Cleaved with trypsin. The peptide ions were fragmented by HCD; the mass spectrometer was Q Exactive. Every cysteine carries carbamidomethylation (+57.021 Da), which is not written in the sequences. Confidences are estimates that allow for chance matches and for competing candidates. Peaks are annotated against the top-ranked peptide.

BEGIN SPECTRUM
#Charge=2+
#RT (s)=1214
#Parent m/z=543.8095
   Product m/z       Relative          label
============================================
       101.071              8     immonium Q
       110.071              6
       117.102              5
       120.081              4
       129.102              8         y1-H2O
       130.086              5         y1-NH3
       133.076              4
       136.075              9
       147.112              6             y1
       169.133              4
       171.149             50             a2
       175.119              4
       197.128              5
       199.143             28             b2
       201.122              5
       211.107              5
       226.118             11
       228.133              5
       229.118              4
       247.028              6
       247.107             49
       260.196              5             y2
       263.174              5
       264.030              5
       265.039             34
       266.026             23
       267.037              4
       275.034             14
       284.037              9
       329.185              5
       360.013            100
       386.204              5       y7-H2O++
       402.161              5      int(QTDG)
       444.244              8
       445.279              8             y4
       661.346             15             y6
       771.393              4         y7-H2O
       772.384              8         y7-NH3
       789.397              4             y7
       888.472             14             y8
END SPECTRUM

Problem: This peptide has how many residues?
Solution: Peptide length = 10 residues.

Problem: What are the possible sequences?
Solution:
1. VVVQTDGQLK | 99%

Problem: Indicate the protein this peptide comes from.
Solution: Glutamate synthase [NADH] (DASC09_052970, A0AAV5QU99, Saccharomycopsis crataegensis), residues 1158 to 1167.